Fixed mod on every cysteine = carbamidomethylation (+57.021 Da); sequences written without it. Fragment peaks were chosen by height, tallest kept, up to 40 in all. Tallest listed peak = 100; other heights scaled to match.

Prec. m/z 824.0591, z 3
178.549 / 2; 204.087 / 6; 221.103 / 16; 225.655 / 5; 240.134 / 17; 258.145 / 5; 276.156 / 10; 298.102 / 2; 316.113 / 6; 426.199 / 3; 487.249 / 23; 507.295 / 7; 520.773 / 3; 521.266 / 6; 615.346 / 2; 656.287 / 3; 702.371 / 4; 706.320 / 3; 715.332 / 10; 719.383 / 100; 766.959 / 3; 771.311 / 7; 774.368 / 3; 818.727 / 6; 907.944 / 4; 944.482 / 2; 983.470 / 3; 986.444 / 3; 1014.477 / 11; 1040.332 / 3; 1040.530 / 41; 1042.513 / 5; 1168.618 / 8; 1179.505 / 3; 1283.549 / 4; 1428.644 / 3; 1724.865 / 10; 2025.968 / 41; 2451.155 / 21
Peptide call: EGEKPDEKESGDKPEAQKPNEK at M+1
Confidence: 0.60
Lower-ranked matches: EGEKPDEKESGDKPEAQ[Deamidated]KPNEK (confidence 0.10); something unlisted (confidence 0.30)
A deamidated peptide is hard to tell from a heavier isotope of the unmodified one.
Precursor neutral mass: 2469.155 Da (M+1 peak)
Fragment ions, taking the likeliest candidate:
1040.530  y9
2025.968  y18
487.249  y4
715.332  b13^2
276.156  y2
1168.618  y10
316.113  b3
258.145  y2-H2O
1283.549  b12-H2O
520.773  y9^2
426.199  b4-H2O
656.287  b6
706.320  b13-H2O^2
983.470  b18-NH3^2
298.102  b3-H2O
615.346  y5

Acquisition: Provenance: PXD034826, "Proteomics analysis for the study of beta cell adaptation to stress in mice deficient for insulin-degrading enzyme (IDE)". Sample from Mus musculus. Sample conditions: strain: NOD; material: pancreatic islets. Digested with trypsin. The instrument used was timsTOF. The peak lists were processed by MaxQuant, which moves fragments of known charge to their 1+ m/z.